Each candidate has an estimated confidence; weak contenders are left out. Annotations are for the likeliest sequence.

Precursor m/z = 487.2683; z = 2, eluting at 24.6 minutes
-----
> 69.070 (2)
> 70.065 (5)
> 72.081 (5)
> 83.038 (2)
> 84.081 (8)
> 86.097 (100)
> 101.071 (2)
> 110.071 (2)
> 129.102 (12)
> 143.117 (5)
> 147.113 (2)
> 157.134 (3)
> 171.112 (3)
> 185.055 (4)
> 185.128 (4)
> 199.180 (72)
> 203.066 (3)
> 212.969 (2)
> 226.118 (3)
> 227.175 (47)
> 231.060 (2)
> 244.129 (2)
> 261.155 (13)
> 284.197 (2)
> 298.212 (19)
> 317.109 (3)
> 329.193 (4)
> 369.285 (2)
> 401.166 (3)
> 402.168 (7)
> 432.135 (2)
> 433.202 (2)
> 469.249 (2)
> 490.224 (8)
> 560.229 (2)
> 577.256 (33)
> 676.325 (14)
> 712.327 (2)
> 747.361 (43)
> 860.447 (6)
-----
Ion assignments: 147.11 y1 +K, 261.16 y2 +N, 433.20 y4 +GD, 490.22 y5 +G, 577.26 y6 +S, 676.33 y7 +V, 747.36 y8 +A, 860.45 y9 +L, 227.18 b2 +IL, 298.21 b3 +A, 129.10 y1-H2O, 244.13 y2-NH3, 560.23 y6-NH3, 199.18 a2, 143.12 internal-AV-CO, 157.13 internal-LA-CO, 171.11 internal-AV, 185.13 internal-LA, 284.20 internal-LAV, 317.11 internal-SGGD, 72.08 imm(V), 84.08 imm(K-NH3), 86.10 imm(L/I)
Possible sequences: {"ILAVSGGDNK": "confident"}
Calculated mass: 972.5240 Da | Precursor mass error: -2.0 ppm | Intensity explained: 90% | Bonds covered: 8 of 9 | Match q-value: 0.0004 | Protein: Protein SEC13 homolog (SEC13, Q3ZCC9) | Location: 276-285 | Taxon: Bos taurus | Measured neutral mass: 972.522 Da | Order not shown by the fragments: G7-D8

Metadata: Source organism: Bos taurus. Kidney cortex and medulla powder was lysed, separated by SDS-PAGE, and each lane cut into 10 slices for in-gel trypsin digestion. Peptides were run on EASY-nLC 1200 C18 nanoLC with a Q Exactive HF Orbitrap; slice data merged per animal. Conditions of this sample: strain: German Holstein; material: kidney cortex and medulla; medium: total mixed ration, 15% crude protein. The digesting enzyme was trypsin. For these measurements the instrument was Q Exactive HF.